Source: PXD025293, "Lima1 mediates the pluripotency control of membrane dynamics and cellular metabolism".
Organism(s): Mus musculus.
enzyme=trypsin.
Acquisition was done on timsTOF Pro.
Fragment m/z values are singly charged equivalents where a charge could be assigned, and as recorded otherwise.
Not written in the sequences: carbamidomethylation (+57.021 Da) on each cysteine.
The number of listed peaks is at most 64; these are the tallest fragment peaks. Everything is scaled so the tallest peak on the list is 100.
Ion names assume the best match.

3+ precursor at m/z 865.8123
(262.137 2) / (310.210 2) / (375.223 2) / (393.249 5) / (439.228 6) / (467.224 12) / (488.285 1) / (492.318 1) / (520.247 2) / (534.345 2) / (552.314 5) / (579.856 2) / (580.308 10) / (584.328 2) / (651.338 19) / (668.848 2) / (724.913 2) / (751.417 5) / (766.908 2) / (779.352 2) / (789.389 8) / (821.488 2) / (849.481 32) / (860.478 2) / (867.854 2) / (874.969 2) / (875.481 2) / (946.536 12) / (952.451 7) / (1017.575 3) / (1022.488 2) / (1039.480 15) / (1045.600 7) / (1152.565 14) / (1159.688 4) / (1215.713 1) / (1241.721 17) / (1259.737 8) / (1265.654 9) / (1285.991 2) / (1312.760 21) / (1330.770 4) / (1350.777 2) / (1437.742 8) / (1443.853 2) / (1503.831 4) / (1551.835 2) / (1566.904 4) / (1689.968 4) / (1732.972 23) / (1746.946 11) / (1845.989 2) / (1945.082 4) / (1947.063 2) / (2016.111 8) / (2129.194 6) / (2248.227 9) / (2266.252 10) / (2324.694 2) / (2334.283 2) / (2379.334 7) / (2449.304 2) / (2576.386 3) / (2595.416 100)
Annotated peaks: 262.14 = y2 +DK, 375.22 = y3 +L, 789.39 = y6 +HNY, 952.45 = y7 +Y, 1039.48 = y8 +S, 520.25 = y8++, 1152.57 = y9 +I, 1265.65 = y10 +L, 668.85 = y11++ +A, 1437.74 = y12 +T, 1746.95 = y15 +PVL, 1945.08 = y17 +VV, 2016.11 = y18 +A, 2129.19 = y19 +L, 2266.25 = y20 +H, 2379.33 = y21 +L, 467.22 = b4, 580.31 = b5 +L, 651.34 = b6 +A, 849.48 = b8 +VV, 946.54 = b9 +P, 1045.60 = b10 +V, 1259.74 = b12 +LT, 1330.77 = b13 +A, 1443.85 = b14 +L, 2334.28 = b21, 2449.30 = b22 +D, 766.91 = y13-H2O++, 2248.23 = y20-H2O, 1241.72 = b12-H2O, 1312.76 = b13-H2O, 439.23 = a4, 552.31 = a5, 821.49 = a8, 2595.42 = prec, 310.21 = internal-PVL
Candidate: TDLHLAVVPVLTALISYHNYLDK
Certainty: 99%
Mods: none; Formula: C121H191N29O34; Calculated mass: 2594.4108 Da; Error: +1.6 ppm; Bond coverage: 18 of 22; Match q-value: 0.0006; Protein: Tuberin (Tsc2, Q61037); Position in protein: 760-782; Protein's organism: Mus musculus; Observed mass: 2594.415 Da